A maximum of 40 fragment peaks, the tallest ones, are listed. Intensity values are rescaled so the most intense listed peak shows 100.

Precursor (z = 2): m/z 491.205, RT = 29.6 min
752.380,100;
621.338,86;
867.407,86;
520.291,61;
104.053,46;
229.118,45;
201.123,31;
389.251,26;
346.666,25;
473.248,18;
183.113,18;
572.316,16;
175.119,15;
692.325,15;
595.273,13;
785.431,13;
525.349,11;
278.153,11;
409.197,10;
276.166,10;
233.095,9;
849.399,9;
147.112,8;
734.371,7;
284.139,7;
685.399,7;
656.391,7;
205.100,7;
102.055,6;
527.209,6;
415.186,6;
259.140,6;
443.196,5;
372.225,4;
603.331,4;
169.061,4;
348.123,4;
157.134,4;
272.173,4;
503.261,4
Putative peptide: EGCPWMMK (prob. 99%)
Modifications: none; Formula: C42H64N10O11S3; Monoisotopic mass: 980.3918 Da; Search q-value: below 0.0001; Protein: NADH dehydrogenase (Quinone) (Amuc_1612, B2ULY8); Residues: 381-388; Residues whose order the peaks leave open: E1-C3
Identified fragments: a1 at 102.055 | immonium M at 104.053 | y1 at 147.112 | b2-H2O at 169.061 | y2 at 278.153 | y5 2+ at 346.666 | y3 at 409.197 | y4 at 595.273 | y5 at 692.325
Likely co-fragmented peptide: RLALAMELVSNPR, 3+, precursor 490.61. Ions: y1 at 175.119 | y2 at 272.173 | y4 at 473.248 | b5 at 525.349 | y5 at 572.316 | b6 at 656.391 | y6 at 685.399 | b7 at 785.431

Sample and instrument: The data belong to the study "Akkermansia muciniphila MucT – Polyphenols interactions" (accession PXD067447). Sample from Akkermansia muciniphila ATCC BAA-835. Protease: trypsin. For these measurements the instrument was Orbitrap Exploris 480 and fragmentation was done by HCD.